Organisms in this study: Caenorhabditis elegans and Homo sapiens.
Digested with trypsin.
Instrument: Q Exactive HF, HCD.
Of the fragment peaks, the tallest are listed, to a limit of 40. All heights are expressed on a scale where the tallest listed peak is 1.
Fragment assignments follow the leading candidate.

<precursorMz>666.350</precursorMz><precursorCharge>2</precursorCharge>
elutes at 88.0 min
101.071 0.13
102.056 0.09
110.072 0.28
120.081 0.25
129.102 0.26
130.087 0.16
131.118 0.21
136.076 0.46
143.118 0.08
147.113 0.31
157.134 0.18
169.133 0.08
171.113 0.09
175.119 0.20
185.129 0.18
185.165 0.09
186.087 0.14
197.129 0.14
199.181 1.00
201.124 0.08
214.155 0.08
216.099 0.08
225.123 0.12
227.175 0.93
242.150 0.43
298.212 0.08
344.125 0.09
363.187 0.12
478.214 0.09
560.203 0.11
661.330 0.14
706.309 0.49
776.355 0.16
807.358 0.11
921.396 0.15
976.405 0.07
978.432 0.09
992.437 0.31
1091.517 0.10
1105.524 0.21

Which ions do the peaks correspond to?
147.113 is y1 +K; 363.187 is y3 +TD; 478.214 is y4 +D; 706.309 is y6 +PM; 807.358 is y7 +T; 921.396 is y8 +N; 992.437 is y9 +A; 1105.524 is y10 +I; 227.175 is b2 +IL; 129.102 is y1-18; 130.087 is y1-17; 199.181 is a2; 157.134 is int. IA-28; 185.129 is int. IA; 186.087 is int. AN; 216.099 is int. NT; 298.212 is int. LIA; 344.125 is int. PMD; 560.203 is int. PMDTD

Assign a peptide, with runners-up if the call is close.
* ILIANTPMDTDK (99%)

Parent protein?
T-complex protein 1 subunit beta (cct-2, P47207, Caenorhabditis elegans), residues 231 to 242.